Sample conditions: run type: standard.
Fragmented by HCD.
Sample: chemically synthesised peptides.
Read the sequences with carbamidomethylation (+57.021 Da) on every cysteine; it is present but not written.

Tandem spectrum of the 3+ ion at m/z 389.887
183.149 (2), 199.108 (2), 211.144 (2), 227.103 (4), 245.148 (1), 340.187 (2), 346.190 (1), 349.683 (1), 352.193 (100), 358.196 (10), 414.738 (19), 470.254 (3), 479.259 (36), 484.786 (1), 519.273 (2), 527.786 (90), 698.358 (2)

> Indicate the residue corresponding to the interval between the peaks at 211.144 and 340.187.
The residue mass of glutamate (E) is 129.043, which matches the gap of 129.043.

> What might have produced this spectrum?
1. LPEIPERGTR - 99%

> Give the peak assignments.
183.15 = a2; 199.11 = int(PE-CO); 211.14 = b2; 227.10 = int(PE); 245.15 = y4++; 340.19 = b3; 349.68 = y6-NH3++; 352.19 = y9+++; 358.20 = y6++; 414.74 = y7++; 470.25 = y8-H2O++; 479.26 = y8++; 519.27 = y9-NH3++; 527.79 = y9++; 698.36 = y6-NH3